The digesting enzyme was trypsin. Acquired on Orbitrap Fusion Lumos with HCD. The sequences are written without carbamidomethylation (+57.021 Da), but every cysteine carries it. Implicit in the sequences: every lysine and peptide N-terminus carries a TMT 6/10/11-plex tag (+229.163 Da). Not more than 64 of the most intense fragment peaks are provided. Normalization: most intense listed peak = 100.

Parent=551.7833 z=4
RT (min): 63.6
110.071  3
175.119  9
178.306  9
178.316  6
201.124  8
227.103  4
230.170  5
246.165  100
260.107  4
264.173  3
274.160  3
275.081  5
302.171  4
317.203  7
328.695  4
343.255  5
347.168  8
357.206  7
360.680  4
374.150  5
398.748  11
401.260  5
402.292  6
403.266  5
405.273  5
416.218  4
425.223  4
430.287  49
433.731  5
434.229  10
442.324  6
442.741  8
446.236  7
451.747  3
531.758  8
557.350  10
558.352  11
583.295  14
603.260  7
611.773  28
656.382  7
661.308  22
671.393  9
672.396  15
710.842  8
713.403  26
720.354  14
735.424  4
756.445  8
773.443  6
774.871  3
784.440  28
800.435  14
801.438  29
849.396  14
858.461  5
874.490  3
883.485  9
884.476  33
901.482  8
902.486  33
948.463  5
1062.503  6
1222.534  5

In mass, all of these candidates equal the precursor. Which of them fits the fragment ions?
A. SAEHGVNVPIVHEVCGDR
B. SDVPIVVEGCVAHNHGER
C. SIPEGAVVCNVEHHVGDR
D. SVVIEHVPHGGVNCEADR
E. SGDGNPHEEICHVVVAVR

C

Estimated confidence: confident
Assigned peaks: y1 = 175.119, y3 = 347.168, y4 = 446.236, y5 = 583.295, y6 = 720.354, y6(2+) = 360.680, y7 = 849.396, y8 = 948.463, y9 = 1062.503, y9(2+) = 531.758, y10 = 1222.534, y10(2+) = 611.773, y11(2+) = 661.308, y12(2+) = 710.842, y14(2+) = 774.871, b1 = 317.203, b2 = 430.287, b4 = 656.382, b5 = 713.403, b6 = 784.440, y10-NH3(2+) = 603.260, a2 = 402.292, a6 = 756.445, internal VCN = 374.150, imm(H) = 110.071, cleaved tag = 230.170